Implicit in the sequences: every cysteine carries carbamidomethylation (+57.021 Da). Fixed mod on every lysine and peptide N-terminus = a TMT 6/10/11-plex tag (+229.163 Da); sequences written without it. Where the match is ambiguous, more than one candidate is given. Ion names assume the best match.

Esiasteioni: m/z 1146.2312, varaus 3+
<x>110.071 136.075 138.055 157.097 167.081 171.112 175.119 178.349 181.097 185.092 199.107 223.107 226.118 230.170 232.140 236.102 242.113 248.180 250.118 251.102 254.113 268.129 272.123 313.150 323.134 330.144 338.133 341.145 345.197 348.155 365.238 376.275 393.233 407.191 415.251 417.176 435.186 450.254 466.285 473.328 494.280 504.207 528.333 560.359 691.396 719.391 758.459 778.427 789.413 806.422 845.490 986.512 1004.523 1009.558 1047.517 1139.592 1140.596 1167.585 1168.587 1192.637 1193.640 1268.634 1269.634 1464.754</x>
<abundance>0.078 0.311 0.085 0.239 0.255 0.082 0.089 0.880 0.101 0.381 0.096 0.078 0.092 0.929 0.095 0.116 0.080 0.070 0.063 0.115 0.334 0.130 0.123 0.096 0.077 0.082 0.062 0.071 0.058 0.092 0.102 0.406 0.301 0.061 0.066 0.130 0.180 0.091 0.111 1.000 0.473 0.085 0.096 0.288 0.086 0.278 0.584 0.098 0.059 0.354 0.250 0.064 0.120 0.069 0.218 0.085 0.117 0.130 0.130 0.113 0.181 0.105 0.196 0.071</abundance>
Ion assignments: 376.275 y(1)+ +K, 473.328 y(2)+ +P, 560.359 y(3)+ +S, 758.459 y(5)+ +PT, 845.490 y(6)+ +S, 1192.637 y(9)+ +PSY, 393.233 b(1)+ +Y, 494.280 b(2)+ +T, 719.391 b(4)+ +PQ, 806.422 b(5)+ +S, 1004.523 b(7)+ +PT, 1167.585 b(8)+ +Y, 1268.634 b(9)+ +T, 986.512 b(7)-H2O+, 365.238 a(1)+, 466.285 a(2)+, 691.396 a(4)+, 778.427 a(5)+, 1139.592 a(8)+, 157.097 internal-SP-CO, 167.081 internal-SP-H2O, 171.112 internal-TP-CO, 181.097 internal-TP-H2O, 185.092 internal-SP, 199.107 internal-TP, 223.107 internal-SY-CO, 226.118 internal-PQ, 251.102 internal-SY, 254.113 internal-PSS-H2O, 272.123 internal-PSS, 313.150 internal-PQS, 330.144 internal-PSY-H2O, 338.133 internal-SYS, 348.155 internal-PSY, 435.186 internal-SPSY, 136.075 imm. Y, 230.170 cleaved tag, 1140.596 a(8)+ M+1, 1168.587 b(8)+ M+1
Top hit: YTPQSPTYTPSSPSYSPSSPSYSPTSPK (confidence 90%)
Chemical formula: C149[13C]8H232N32[15N]2O52; Monoisotopic mass: 3435.6764 Da; Precursor error: -1.3 ppm; Backbone bonds with an ion: 13 of 27; Protein: DNA-directed RNA polymerase II subunit RPB1 (Polr2a, P08775)

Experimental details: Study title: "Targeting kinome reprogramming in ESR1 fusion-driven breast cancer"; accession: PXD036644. Organisms in this study: Homo sapiens and Mus musculus. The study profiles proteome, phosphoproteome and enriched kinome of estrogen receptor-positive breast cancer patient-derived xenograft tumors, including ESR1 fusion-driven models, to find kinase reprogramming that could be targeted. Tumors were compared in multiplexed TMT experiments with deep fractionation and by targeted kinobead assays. Experimental condition: material: patient-derived xenograft tumor; clinical group: ER-positive breast cancer; fraction: 05. enzyme=trypsin. Fragmentation: HCD; instrument: LTQ Orbitrap.